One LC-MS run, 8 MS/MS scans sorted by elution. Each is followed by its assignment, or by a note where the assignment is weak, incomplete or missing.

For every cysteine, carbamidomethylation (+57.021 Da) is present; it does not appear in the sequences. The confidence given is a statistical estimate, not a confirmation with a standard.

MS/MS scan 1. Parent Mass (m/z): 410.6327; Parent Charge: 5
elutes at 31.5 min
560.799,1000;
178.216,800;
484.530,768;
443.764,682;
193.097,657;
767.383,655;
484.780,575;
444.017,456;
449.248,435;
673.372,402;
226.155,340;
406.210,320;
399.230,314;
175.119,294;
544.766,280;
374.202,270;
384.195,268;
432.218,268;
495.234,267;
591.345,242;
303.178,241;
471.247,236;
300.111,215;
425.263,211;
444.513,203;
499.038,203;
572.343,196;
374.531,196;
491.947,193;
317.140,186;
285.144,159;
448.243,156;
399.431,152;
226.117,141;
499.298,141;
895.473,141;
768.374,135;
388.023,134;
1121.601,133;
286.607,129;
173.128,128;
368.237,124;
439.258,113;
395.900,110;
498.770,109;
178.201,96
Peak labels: 175.119 [y1], 193.097 [a2], 285.144 [y4(2+)], 303.178 [y2], 374.202 [y9(3+)], 384.195 [y6(2+)], 399.230 [y15(5+)], 399.431 [y15(5+)+i], 432.218 [y3], 448.243 [y7(2+)], 449.248 [y11(3+)], 491.947 [y12(3+)], 560.799 [y9(2+)], 673.372 [y11(2+)], 767.383 [y6], 895.473 [y7]
Putative peptide: GYK(+114.04)IKPKPQKPTHEQR
Certainty: uncertain
Other possibilities: GYKIK(+114.04)PKPQKPTHEQR (outside chance)
Organism: Homo sapiens | Neutral mass: 2048.127 Da

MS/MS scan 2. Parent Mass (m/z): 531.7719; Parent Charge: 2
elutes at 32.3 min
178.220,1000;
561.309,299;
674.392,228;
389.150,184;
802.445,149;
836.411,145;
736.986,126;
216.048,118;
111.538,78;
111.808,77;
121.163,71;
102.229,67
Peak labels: 389.150 [b3], 561.309 [y4], 674.392 [y5], 802.445 [y6]
Putative peptide: MEQISK(+114.04)GR
Certainty: probable
Other possibilities: none in contention
PTMs: a diglycine remnant of ubiquitin on K6 | Bond coverage: 3 of 7 | Organism: Homo sapiens | Neutral mass: 1061.529 Da

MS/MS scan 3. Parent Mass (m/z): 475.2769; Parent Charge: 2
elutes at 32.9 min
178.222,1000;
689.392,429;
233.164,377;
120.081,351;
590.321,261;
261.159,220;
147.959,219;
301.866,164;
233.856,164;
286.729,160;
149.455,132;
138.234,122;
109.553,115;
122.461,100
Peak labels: 120.081 [immonium F], 233.164 [a2], 261.159 [b2], 590.321 [y4], 689.392 [b5]
Putative peptide: FIVSK(+114.04)NK
Certainty: probable
Other possibilities: FIVSKNK(+114.04) (outside chance)
PTMs: a diglycine remnant of ubiquitin on K5 | Bond coverage: 3 of 6 | Organism: Homo sapiens | Neutral mass: 948.539 Da

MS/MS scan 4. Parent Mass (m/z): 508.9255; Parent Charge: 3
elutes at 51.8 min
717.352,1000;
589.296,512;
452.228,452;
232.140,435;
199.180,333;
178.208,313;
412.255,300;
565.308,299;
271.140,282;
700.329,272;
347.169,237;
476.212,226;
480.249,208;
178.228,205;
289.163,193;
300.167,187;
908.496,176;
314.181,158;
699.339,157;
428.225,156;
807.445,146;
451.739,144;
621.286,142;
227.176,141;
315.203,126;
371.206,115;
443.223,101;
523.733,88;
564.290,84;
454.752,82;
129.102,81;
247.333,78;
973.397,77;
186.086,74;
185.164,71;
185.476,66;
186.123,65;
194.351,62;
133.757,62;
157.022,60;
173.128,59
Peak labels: 186.086 [b3], 232.140 [y2], 289.163 [y3], 452.228 [y4], 454.752 [y7(2+)], 565.308 [y5], 807.445 [y6], 908.496 [y7]
Putative peptide: GGAGVGSMTK(+114.04)IYGGR
Certainty: secure
Other possibilities: none in contention
PTMs: a diglycine remnant of ubiquitin on K10 | Bond coverage: 7 of 14 | Organism: Homo sapiens | Neutral mass: 1523.755 Da

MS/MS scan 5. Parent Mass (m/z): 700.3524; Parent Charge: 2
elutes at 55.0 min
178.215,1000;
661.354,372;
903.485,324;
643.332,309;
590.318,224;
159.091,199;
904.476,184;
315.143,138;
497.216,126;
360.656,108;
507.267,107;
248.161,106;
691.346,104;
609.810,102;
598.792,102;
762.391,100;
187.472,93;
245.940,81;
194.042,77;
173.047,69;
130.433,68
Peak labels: 159.091 [immonium W], 248.161 [y2], 497.216 [b4], 590.318 [y5], 661.354 [y6], 691.346 [precursor-H2O(2+)], 903.485 [y7]
Putative peptide: (-17.03)-QAWQK(+114.04)ADINTK
Certainty: probable
Other possibilities: none in contention
PTMs: cyclisation to pyroglutamate on the N-terminus and a diglycine remnant of ubiquitin on K5 | Bond coverage: 4 of 10 | Organism: Homo sapiens | Neutral mass: 1398.690 Da

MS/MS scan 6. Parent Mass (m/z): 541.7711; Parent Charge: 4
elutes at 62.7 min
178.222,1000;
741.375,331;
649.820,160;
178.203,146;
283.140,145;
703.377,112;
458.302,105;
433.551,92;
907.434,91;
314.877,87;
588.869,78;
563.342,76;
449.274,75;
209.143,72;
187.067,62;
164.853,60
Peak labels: 283.140 [internal PGQ], 433.551 [y11(3+)], 649.820 [y11(2+)], 703.377 [b5], 741.375 [y6]
Putative peptide: FAK(+114.04)EIYPGQFQPSLCHK
Certainty: uncertain
Other possibilities: none in contention
Neutral mass: 2163.055 Da

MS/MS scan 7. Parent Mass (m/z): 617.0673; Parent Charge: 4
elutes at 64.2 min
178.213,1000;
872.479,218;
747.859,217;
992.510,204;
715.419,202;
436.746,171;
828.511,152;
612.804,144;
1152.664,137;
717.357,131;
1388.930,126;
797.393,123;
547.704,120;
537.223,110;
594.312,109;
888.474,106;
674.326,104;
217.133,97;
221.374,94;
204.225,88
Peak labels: 436.746 [y9(2+)], 674.326 [b12(2+)], 747.859 [b13(2+)], 797.393 [b14(2+)], 872.479 [y9]
Putative peptide: K(+114.04)GFGDPFSGKDPFVPSSAAKPSK
Certainty: uncertain
Other possibilities: KGFGDPFSGK(+114.04)DPFVPSSAAKPSK (outside chance)
Neutral mass: 2464.240 Da

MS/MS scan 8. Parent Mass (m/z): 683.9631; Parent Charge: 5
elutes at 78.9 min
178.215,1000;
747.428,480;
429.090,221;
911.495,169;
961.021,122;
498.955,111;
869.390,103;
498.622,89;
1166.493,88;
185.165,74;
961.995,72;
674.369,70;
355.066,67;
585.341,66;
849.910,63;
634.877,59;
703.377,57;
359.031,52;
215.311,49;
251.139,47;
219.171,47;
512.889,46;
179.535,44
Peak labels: 498.622 [y12(3+)], 498.955 [y12(3+)+i], 585.341 [y9(2+)], 634.877 [y10(2+)], 747.428 [y12(2+)], 869.390 [b8], 911.495 [y15(2+)], 961.021 [y16(2+)], 961.995 [b18(2+)], 1166.493 [b11-H2O]
Putative peptide: DRPQEADGIDSVIVVDNVPQVGPDRLEK(+114.04)LK
Certainty: uncertain
Other possibilities: DRPQEADGIDSVIVVDNVPQVGPDRLEKLK(+114.04) (outside chance)
Neutral mass: 3414.779 Da

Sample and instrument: Sample species: Homo sapiens. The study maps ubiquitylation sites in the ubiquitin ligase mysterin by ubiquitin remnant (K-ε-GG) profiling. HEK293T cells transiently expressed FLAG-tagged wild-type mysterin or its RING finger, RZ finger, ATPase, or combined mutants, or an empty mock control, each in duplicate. Recorded for this sample: strain: HEK293T; material: cells; extract: K-ε-GG ubiquitin remnant peptide enrichment. Proteolytic enzyme: trypsin. Precursors were fragmented using HCD; instrument: Orbitrap Fusion Lumos.